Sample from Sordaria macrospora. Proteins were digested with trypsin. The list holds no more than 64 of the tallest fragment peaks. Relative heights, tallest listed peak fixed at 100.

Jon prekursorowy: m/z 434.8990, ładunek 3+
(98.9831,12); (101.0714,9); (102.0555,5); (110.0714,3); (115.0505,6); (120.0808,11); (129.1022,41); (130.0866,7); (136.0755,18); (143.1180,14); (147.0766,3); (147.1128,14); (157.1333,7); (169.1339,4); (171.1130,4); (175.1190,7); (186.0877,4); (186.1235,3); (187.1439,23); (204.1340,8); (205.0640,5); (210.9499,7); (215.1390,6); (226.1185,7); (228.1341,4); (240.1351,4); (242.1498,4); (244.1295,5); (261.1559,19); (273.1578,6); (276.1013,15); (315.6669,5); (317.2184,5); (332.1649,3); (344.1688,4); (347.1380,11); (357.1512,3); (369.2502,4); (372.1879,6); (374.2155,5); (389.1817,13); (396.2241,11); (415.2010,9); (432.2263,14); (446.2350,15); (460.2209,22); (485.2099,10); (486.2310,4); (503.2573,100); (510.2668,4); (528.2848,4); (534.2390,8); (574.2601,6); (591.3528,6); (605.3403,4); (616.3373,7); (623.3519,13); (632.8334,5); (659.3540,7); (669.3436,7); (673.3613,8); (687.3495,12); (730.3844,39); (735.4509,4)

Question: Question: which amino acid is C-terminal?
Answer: The residue is lysine (K).

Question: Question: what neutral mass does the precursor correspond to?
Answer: The expression (m/z − 1.00728) × 3 evaluates to 1301.675 Da.

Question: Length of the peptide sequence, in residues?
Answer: It has 14 residues.

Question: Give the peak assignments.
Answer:
ion	m/z
immonium Q	101.0714
internal-GG	115.0505
y1-H2O	129.1022
y1-NH3	130.0866
internal-LG-CO	143.1180
y1	147.1128
a2	157.1333
internal-LG	171.1130
internal-GQ	186.0877
internal-GM(+15.99)	205.0640
internal-LGG	228.1341
b3	242.1498
y2-NH3	244.1295
y2	261.1559
internal-AGM(+15.99)	276.1013
internal-M(+15.99)AL	332.1649
internal-AGM(+15.99)A	347.1380
internal-GGQN	357.1512
y3-NH3	372.1879
b4	389.1817
b5-CH4SO	396.2241
a5	432.2263
y4	446.2350
b5	460.2209
y5-NH3	486.2310
y5	503.2573
y6	616.3373
b8-CH4SO	623.3519
a8	659.3540
b8-H2O	669.3436
y7	673.3613
b8	687.3495
y8	730.3844

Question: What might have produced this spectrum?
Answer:
- LAGM(+15.99)ALGGLGGQNK	99%

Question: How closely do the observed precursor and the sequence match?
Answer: The error is -0.8 ppm, given a calculated m/z of 434.8993.

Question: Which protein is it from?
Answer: Uncharacterized protein (SMACR_00823, A0A8S9A2A6), residues 228 to 241.

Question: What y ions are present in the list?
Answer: y1, y2, y4, y5, y6, y7 and y8.

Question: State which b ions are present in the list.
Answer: b3, b4, b5 and b8.